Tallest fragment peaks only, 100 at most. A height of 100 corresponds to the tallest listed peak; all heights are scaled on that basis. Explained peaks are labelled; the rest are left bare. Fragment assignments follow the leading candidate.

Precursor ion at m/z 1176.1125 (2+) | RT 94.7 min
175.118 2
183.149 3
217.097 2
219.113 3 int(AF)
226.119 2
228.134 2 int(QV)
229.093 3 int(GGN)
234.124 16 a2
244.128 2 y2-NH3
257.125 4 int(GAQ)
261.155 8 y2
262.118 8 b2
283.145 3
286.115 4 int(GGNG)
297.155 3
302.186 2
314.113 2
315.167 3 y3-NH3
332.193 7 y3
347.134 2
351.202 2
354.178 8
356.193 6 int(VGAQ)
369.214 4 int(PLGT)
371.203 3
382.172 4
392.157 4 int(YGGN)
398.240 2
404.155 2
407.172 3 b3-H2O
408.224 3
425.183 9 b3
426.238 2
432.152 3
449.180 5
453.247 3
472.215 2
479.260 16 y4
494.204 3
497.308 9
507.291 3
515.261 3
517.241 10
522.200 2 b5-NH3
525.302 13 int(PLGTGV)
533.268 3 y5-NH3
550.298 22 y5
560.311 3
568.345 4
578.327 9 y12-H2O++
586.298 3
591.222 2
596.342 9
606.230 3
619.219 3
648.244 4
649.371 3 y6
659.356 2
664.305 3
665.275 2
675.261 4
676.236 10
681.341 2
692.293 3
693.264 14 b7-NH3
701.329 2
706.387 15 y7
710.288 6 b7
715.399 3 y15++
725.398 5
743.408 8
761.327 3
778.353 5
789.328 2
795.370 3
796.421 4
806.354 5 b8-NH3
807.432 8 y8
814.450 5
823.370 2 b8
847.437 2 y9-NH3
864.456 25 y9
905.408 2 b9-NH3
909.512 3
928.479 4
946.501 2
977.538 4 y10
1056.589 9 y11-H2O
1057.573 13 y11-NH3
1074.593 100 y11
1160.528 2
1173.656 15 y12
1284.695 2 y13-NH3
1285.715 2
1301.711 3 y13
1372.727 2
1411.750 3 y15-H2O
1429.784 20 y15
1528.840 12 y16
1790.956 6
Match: NFYGGNGIVGAQVPLGTGVAFANK
Reliability: 0.99
Modifications: none; Molecular formula: C107H163N29O31; Mass error: +1.5 ppm; Explained intensity: 66%; Bonds covered: 17 of 23; Observed mass: 2350.210 Da; Order not shown by the fragments: N1-F2, G4-G7, G10-A11, N23-K24

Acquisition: Experimental condition: organism: Cuerna striata; material: spermatostyles (pooled from several males); extract: SDS-PAGE gel slice, in-gel tryptic digest; fraction: gel slice 3. Enzyme used for proteolysis: trypsin. Spectra from Orbitrap Fusion Lumos.